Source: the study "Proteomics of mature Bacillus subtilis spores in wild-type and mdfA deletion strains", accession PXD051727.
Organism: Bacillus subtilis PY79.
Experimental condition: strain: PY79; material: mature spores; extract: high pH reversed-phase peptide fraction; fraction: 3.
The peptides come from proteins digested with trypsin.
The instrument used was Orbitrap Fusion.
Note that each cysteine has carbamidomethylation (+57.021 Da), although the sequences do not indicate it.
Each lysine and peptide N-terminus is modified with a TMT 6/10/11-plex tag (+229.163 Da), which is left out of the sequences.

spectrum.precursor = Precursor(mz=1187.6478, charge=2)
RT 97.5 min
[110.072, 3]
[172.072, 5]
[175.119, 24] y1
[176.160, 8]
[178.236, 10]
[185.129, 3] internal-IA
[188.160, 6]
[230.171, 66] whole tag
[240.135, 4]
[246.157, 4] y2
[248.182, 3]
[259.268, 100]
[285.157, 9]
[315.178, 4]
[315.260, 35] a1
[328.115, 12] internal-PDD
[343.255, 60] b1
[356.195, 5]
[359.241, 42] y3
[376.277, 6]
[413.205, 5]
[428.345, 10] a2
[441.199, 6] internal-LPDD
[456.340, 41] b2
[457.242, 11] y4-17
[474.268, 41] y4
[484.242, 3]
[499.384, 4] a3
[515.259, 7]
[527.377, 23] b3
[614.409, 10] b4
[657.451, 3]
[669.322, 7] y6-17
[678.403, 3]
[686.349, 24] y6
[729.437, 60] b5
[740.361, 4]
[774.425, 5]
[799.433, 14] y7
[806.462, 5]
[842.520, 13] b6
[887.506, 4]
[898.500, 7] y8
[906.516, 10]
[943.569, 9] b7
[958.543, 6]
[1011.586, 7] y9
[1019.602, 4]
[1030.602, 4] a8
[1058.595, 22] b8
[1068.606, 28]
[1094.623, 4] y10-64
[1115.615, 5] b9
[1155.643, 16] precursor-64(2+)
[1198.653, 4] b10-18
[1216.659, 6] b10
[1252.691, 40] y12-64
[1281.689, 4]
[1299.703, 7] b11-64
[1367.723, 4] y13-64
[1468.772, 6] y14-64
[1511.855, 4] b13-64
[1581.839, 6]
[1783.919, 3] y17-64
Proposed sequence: LIASDLTN[Deamidated]GTM[Oxidation]IVLPDDLAR
Confidence: 99%
PTMs: deamidation on N8 and oxidation on M11; Formula: C100[13C]4H177N24[15N]O35S; Precursor mass error: +6.2 ppm; Cleavages seen: 18 of 19; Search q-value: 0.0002; Protein: Uncharacterized protein YqhO (yqhO, P54513); Location: 124-143; Observed mass: 2373.281 Da; Order taken from the database: P15-D16